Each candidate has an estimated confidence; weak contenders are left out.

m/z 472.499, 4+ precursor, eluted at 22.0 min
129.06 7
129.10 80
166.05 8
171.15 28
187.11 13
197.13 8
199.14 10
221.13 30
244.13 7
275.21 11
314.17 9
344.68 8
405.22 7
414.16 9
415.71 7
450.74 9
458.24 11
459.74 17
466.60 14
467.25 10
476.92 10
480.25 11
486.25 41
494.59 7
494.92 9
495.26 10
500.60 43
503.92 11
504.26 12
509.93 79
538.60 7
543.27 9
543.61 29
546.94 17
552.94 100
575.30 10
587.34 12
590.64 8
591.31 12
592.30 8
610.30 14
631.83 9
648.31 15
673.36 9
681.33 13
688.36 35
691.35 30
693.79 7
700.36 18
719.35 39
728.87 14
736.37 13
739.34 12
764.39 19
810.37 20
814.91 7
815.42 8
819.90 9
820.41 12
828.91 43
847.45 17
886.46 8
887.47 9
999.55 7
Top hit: TFRENAKAKTDHGAEIV [99%]
Mods: none
Elemental formula: C81H131N25O27
Theoretical neutral mass: 1885.9646 Da
Backbone bonds with an ion: 11 of 16
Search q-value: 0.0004
From protein: Microtubule-associated protein tau (MAPT, P10636)
Protein positions: 694-710
Organism: Homo sapiens
Cleavage: one end was not made by the enzyme
Stretches of unproven order: T1-R3, E4-N5, K9-D11
Ion assignments: internal-GA (129.06) | a2 (221.13) | internal-AEI (314.17) | b3 (405.22) | b7-NH3++ (415.71) | b8-H2O++ (450.74) | b8++ (459.74) | b12+++ (467.25) | b13+++ (486.25) | y14+++ (494.92) | y14+++ M+1 (495.26) | b14+++ (509.93) | b15+++ (552.94) | b16+++ (590.64) | b11++ (631.83) | b5 (648.31) | b12-H2O++ (691.35) | b12++ (700.36) | b6 (719.35) | b13++ (728.87) | b14++ (764.39) | b15-H2O++ (819.90) | b15-NH3++ (820.41) | b15++ (828.91) | b7 (847.45)

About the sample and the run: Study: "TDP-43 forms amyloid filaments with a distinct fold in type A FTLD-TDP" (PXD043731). The sample was sourced from Homo sapiens. The peptides result from digestion with chymotrypsin. The mass spectrometer used was Orbitrap Eclipse, with HCD as the fragmentation method.